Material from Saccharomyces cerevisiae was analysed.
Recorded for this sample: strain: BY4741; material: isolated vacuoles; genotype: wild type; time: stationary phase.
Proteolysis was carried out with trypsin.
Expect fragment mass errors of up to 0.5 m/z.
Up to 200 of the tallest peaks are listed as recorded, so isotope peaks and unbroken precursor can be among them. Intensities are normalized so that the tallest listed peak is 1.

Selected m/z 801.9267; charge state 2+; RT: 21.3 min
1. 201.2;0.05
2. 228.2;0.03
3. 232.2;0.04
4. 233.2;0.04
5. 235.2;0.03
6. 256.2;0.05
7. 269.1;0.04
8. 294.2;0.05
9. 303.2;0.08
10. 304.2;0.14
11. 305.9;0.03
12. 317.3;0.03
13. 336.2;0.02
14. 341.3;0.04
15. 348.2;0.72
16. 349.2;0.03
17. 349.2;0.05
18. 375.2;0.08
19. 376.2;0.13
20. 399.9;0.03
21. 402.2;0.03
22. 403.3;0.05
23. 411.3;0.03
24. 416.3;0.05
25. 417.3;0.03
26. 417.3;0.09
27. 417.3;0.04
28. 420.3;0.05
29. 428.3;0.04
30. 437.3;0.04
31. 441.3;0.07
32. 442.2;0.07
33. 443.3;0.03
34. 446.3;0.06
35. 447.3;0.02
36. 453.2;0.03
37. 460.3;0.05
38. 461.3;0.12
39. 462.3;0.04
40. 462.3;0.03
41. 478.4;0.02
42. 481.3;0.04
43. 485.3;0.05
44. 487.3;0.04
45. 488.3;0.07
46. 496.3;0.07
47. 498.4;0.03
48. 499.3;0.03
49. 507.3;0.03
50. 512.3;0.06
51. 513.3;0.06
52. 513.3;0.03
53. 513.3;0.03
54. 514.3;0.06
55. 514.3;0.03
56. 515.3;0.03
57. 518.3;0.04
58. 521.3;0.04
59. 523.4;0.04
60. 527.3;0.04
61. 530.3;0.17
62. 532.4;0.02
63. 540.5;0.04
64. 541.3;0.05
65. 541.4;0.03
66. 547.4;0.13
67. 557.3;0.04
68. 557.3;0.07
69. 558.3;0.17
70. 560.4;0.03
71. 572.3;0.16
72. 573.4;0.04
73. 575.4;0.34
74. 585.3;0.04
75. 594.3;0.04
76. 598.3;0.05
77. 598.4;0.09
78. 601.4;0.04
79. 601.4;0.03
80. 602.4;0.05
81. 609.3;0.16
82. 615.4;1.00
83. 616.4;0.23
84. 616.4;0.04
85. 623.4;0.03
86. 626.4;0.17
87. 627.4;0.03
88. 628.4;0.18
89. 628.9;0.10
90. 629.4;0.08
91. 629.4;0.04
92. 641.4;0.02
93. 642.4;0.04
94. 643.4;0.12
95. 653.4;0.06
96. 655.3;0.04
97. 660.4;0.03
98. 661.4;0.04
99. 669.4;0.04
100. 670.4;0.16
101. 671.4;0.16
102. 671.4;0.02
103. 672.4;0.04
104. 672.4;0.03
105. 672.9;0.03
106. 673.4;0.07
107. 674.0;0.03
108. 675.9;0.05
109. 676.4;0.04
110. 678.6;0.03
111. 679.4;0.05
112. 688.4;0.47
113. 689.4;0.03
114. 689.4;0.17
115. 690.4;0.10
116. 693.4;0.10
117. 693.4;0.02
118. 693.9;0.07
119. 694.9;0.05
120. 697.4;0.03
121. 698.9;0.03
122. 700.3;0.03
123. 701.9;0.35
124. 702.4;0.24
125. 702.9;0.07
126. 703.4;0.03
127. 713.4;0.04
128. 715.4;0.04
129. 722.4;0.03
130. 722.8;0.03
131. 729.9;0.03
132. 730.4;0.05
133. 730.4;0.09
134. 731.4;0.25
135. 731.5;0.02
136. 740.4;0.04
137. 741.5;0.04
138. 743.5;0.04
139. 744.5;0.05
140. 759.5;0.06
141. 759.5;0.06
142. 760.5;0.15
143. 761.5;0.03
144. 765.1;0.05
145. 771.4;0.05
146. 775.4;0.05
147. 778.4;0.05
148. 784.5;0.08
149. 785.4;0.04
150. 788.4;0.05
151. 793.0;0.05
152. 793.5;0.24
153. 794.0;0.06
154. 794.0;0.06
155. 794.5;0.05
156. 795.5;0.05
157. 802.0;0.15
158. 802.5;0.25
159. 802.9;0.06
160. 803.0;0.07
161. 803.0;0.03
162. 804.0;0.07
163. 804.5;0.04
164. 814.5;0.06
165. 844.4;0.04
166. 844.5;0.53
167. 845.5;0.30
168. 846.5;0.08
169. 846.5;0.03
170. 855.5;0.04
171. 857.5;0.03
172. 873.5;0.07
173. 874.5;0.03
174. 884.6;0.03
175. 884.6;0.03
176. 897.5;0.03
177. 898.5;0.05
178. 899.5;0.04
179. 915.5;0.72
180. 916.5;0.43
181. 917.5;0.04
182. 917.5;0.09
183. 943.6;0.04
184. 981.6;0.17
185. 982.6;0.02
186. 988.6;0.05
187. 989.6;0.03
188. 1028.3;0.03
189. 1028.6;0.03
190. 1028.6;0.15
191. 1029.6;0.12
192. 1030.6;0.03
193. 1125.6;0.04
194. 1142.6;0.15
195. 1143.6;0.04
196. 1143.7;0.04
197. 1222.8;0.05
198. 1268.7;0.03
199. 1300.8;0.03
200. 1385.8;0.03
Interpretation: SLFLNLANDPTIER
Conf.: 99%
Mass error: -1.5 ppm | Share of listed intensity explained: 46% | Cleavages seen: 11 of 13 | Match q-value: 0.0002 | Protein match: V-type proton ATPase subunit B (VMA2, P16140) | Location: 239-252 | Order not shown by the fragments: S1-L2, E13-R14
Assigned peaks: 304.2: y2+, 417.3: y3+, 518.3: y4+, 615.4: y5+, 730.4: y6+, 844.5: y7+, 915.5: y8+, 1028.6: y9+, 1142.6: y10+, 628.4: y11++, 701.9: y12++, 201.2: b2+, 348.2: b3+, 461.3: b4+, 575.4: b5+, 688.4: b6+, 759.5: b7+, 873.5: b8+, 988.6: b9+, 598.4: y5-NH3+, 713.4: y6-NH3+, 897.5: y8-H2O+, 1125.6: y10-NH3+, 1385.8: y12-NH3+, 557.3: b5-H2O+, 558.3: b5-NH3+, 670.4: b6-H2O+, 671.4: b6-NH3+, 855.5: b8-H2O+, 547.4: a5+, 660.4: a6+, 462.3: b4+ 13C, 616.4: y5+ 13C, 689.4: b6+ 13C, 845.5: y7+ 13C, 874.5: b8+ 13C, 916.5: y8+ 13C, 989.6: b9+ 13C, 1029.6: y9+ 13C, 1143.6: y10+ 13C